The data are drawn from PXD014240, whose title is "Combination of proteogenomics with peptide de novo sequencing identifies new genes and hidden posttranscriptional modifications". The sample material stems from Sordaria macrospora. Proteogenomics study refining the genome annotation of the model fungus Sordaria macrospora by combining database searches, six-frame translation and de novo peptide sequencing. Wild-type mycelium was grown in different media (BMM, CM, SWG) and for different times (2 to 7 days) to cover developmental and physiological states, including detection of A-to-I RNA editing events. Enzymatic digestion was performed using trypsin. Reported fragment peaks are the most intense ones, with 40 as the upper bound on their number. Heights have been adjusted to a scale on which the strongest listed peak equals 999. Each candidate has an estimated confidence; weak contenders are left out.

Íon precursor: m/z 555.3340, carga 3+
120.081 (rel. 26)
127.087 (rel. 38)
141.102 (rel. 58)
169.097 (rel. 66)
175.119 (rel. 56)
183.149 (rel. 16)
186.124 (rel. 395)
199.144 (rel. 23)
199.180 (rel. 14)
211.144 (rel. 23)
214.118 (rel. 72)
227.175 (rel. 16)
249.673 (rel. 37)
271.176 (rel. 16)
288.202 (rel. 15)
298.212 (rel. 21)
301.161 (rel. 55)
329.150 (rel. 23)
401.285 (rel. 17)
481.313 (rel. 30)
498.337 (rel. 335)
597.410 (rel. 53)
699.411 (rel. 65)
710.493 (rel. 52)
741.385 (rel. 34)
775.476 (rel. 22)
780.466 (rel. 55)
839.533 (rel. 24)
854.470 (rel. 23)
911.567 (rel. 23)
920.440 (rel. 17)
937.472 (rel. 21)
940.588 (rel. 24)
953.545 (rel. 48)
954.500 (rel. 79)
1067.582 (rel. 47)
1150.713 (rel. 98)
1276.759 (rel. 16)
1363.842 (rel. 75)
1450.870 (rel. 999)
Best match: NVSGRPLTELVPLIR
Estimated probability: 99%
Alternative assignments: nothing close
Mods: none | Formula: C74H130N22O21 | Calculated monoisotopic mass: 1662.9781 Da | Mass error: +1.2 ppm | Cleavages seen: 12 of 14 | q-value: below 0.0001 | Protein match: Alpha-galactosidase (SMACR_05810, A0A8S8ZLT1) | Termini: one end was not made by the enzyme
Peaks accounted for: 175.12 -> y1 +R, 288.20 -> y2 +I, 401.29 -> y3 +L, 498.34 -> y4 +P, 249.67 -> y4^2, 597.41 -> y5 +V, 710.49 -> y6 +L, 839.53 -> y7 +E, 940.59 -> y8 +T, 1150.71 -> y10 +PL, 1363.84 -> y12 +GR, 1450.87 -> y13 +S, 775.48 -> y14^2 +V, 214.12 -> b2 +NV, 954.50 -> b9, 1067.58 -> b10 +L, 271.18 -> y2-NH3, 481.31 -> y4-NH3, 937.47 -> b9-NH3, 186.12 -> a2, 183.15 -> int. PL-CO, 199.18 -> int. LI-CO, 211.14 -> int. PL, 227.18 -> int. LI, 301.16 -> int. SGR